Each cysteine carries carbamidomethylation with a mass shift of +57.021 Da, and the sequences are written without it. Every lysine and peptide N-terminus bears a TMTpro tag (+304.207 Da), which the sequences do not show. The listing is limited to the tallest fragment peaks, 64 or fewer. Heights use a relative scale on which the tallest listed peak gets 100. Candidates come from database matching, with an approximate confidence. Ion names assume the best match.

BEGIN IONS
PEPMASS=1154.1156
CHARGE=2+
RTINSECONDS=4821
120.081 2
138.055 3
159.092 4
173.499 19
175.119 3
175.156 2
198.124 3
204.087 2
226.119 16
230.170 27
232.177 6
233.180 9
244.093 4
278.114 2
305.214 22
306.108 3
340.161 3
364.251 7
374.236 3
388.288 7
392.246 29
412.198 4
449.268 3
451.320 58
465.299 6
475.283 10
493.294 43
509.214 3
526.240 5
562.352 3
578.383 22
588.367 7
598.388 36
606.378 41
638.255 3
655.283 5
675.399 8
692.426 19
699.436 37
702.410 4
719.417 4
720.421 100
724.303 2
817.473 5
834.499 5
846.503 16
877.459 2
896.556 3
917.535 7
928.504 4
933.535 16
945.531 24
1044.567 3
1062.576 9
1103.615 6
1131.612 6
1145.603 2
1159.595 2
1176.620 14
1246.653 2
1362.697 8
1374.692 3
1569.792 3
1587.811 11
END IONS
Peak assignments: [(720.421, "b4"), (451.320, "y1"), (493.294, "b2"), (606.378, "b3"), (699.436, "y3"), (598.388, "y2"), (392.246, "b1"), (945.531, "b6"), (578.383, "a3"), (305.214, "whole tag"), (692.426, "a4"), (226.119, "int PQ"), (933.535, "y5"), (846.503, "y4"), (1176.620, "y7"), (1587.811, "y10"), (475.283, "b2-18"), (1062.576, "y6"), (1362.697, "y8"), (588.367, "b3-18"), (364.251, "a1"), (917.535, "a6"), (465.299, "a2"), (1131.612, "b7"), (1103.615, "a7"), (526.240, "int NPQW"), (817.473, "b5"), (655.283, "int PQWNE"), (702.410, "b4-18"), (159.092, "imm(W)"), (244.093, "int NE"), (412.198, "int PQW"), (928.504, "b6-17"), (340.161, "int NPQ"), (198.124, "int PQ-28"), (1044.567, "y6-18"), (1569.792, "y10-18"), (1374.692, "b9"), (1145.603, "parent-17^2+"), (1159.595, "y7-17"), (120.081, "imm(F)")]
Top hit: STLNPQWNESFTFK, probability 0.99
Cleavages seen: 13 of 13
Source protein: Protein kinase C alpha type (Prkca, P05696)
Residues: 217-230
Organism: Rattus norvegicus
Neutral mass: 2306.217 Da
Residues whose order the peaks leave open: none

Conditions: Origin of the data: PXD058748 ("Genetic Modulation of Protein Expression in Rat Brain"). This sample is of Rattus norvegicus origin. Recorded for this sample: material: whole brain. The enzyme used for digestion was trypsin. Fragmentation by HCD; spectra measured on Orbitrap Fusion.